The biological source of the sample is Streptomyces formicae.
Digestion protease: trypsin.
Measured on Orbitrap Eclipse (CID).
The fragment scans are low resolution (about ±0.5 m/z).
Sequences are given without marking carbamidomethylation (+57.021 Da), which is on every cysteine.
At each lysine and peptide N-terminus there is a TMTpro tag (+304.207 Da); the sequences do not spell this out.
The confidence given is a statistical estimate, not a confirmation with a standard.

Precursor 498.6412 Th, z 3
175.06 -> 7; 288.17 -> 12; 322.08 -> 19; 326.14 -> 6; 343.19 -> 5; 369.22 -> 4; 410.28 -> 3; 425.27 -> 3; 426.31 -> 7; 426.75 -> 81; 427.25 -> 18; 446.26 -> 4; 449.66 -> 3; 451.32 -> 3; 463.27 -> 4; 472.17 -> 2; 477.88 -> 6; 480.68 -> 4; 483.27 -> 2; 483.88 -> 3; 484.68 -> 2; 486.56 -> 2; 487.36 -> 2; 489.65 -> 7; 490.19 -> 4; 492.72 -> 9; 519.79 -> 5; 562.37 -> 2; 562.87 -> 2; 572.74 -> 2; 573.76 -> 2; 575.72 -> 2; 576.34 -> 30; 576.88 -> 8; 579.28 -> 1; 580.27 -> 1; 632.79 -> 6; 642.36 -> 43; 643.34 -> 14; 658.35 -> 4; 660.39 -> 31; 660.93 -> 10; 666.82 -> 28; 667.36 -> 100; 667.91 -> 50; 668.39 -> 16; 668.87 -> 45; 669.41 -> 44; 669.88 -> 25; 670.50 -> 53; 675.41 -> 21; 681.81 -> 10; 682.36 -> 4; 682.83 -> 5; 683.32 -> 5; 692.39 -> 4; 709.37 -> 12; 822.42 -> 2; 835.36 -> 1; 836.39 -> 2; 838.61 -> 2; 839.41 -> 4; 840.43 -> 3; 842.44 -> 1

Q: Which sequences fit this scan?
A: KDWLPAR
Reliability: probable

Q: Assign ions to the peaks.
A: b2^2+ 426.75, y5 642.36, b6^2+ 660.39, b4^2+ 576.34, y5^2+ 322.08, y5 M+1 643.34, a1 709.37, precursor-H2O^3+ 492.72, y1 175.06, y3-NH3 326.14, y3 343.19